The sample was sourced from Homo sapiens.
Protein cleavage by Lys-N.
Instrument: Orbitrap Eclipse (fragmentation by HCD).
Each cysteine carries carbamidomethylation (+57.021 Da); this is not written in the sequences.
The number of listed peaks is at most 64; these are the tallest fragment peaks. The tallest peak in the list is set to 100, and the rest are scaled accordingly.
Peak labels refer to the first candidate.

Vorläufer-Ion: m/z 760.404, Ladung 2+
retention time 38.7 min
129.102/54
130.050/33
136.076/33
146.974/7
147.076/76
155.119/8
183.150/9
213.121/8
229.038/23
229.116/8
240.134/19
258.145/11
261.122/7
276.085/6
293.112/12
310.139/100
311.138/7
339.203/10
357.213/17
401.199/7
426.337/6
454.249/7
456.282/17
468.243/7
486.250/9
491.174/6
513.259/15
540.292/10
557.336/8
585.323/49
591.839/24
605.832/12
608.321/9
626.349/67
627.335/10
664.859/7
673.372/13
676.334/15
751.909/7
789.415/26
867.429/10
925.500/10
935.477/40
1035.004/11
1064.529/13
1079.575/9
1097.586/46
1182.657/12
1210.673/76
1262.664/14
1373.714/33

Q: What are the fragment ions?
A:
| m/z | ion |
|---|---|
| 130.050 | y1-NH3 |
| 136.076 | immonium Y |
| 147.076 | y1 |
| 229.116 | EV internal |
| 240.134 | b2-H2O |
| 258.145 | b2 |
| 293.112 | y2-NH3 |
| 310.139 | y2 |
| 339.203 | b3-H2O |
| 357.213 | b3 |
| 454.249 | b8-H2O++ |
| 456.282 | b4 |
| 468.243 | y8++ |
| 540.292 | b10-H2O++ |
| 585.323 | b5 |
| 605.832 | b11++ |
| 626.349 | PKDTAI internal |
| 925.500 | b8 |
| 935.477 | y8 |
| 1064.529 | y9 |
| 1079.575 | b10-H2O |
| 1097.586 | b10 |
| 1210.673 | b11 |
| 1262.664 | y11 |
| 1373.714 | b12 |

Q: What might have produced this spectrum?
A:
1. KEVVEPKDTAIYQ [0.99]

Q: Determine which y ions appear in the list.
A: y1, y2, y8, y9 and y11.

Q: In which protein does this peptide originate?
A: Microtubule-associated protein 1A (MAP1A, P78559), residues 1377 to 1389.

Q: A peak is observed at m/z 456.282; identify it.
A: m/z: 456.282 | Ion: b4 | Description: the first 4 residues (KEVV), charge 1+

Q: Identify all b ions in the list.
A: b2, b3, b4, b5, b8, b10, b11 and b12.